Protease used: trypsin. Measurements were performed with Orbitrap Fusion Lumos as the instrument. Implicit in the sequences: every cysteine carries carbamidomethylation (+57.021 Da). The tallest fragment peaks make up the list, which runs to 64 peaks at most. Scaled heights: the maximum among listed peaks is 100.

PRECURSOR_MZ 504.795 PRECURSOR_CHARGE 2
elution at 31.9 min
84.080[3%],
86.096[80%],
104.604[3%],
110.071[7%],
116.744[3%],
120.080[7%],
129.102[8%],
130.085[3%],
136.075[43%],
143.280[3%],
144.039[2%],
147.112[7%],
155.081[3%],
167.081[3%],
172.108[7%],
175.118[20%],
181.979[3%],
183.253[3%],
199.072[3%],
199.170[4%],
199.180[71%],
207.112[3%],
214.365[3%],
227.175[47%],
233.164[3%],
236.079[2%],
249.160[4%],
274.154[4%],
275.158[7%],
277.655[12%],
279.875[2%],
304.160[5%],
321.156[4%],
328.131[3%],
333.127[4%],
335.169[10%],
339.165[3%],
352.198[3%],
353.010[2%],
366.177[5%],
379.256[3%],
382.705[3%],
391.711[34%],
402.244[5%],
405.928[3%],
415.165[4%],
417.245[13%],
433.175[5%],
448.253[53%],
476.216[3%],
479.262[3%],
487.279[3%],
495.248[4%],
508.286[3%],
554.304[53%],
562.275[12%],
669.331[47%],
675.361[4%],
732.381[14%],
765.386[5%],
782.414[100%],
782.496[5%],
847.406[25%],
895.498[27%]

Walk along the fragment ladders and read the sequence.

The precursor m/z of 504.795 at charge 2+ translates to a neutral mass of 1007.575 Da.

In the y series, reading runs from the C-terminus and begins at water plus a proton (19.018):
y1 175.118: +156.100 = R
y2 304.160: +129.042 = E
y3 417.245: +113.085 = L/I
y4 554.304: +137.059 = H
y5 669.331: +115.027 = D
y6 782.414: +113.083 = L/I
y7 895.498: +113.084 = L/I
Spacing between the final y ion and MH+: 113.08 = L/I

The matched peptide reads ILLDHLER and has a calculated mass of 1007.576 Da. The ladders do not distinguish L from I.

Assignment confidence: almost certain
Fragment assignments: 86.096 is imm(L/I), 110.071 is imm(H), 175.118 is y1, 199.180 is a2, 227.175 is b2, 277.655 is y4²⁺, 304.160 is y2, 335.169 is y5²⁺, 366.177 is internal LDH, 382.705 is y6-H2O²⁺, 391.711 is y6²⁺, 417.245 is y3, 448.253 is y7²⁺, 479.262 is internal LLDH, 554.304 is y4, 669.331 is y5, 765.386 is y6-NH3, 782.414 is y6, 895.498 is y7